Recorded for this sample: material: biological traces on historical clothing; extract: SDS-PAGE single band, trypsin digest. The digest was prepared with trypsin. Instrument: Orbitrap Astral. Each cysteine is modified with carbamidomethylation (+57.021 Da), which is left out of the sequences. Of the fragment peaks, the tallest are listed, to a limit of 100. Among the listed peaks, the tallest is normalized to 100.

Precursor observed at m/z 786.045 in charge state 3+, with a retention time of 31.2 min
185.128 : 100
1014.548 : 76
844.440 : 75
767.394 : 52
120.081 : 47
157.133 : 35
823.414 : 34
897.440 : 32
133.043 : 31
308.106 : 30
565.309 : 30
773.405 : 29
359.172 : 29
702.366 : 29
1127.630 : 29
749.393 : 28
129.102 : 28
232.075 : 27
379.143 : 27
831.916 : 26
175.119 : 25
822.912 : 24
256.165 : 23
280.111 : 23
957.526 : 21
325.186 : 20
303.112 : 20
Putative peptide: LAACFMESMSTLGIAAHGYGIR (0.99)
Mods: only the fixed ones
Chemical formula: C102H162N28O30S3
Calculated mass: 2355.1174 Da
Intensity explained: 89%
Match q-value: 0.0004
Peaks accounted for: 175.119 -> y1, 565.309 -> y5, 702.366 -> y6, 773.405 -> y7, 844.440 -> y8, 957.526 -> y9, 1014.548 -> y10, 1127.630 -> y11, 767.394 -> y15++, 831.916 -> y16++, 897.440 -> y17++, 185.128 -> b2, 256.165 -> b3, 822.912 -> y16-H2O++, 157.133 -> a2, 232.075 -> AC internal, 280.111 -> CF-CO internal, 303.112 -> AAC internal, 308.106 -> CF internal, 379.143 -> ACF internal, 120.081 -> immonium F, 133.043 -> immonium C(cam), 823.414 -> y16-H2O++ M+1